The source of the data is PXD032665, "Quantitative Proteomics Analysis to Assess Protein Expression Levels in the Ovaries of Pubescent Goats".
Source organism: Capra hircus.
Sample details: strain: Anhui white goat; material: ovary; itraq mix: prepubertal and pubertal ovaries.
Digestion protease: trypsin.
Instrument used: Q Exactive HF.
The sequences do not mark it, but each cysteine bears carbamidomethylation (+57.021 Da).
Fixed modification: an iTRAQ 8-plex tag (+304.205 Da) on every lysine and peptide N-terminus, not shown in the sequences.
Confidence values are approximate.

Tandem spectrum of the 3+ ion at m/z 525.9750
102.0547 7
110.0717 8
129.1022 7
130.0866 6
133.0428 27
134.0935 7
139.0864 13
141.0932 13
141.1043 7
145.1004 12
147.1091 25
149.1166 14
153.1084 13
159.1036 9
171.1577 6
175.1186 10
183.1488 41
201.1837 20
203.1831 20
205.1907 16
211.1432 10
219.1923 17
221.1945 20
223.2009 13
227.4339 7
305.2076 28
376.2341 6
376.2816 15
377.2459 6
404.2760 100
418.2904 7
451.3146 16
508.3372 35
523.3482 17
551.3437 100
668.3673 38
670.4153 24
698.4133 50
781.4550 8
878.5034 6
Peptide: VFFPLCGK
Confidence: 0.99
Modifications: only the fixed ones | Chemical formula: C61[13C]14H118N16[15N]2O16S | Error: -4.6 ppm | Intensity explained: 61% | Precursor neutral mass: 1574.903 Da | Order not fixed by the main ion series: none
Peak identities:
ion	m/z
y1	451.3146
y2	508.3372
y3	668.3673
y4	781.4550
y5	878.5034
b1	404.2760
b2	551.3437
b3	698.4133
a1	376.2816
a2	523.3482
a3	670.4153
int. PL-CO	183.1488
int. PL	211.1432
immonium C(cam)	133.0428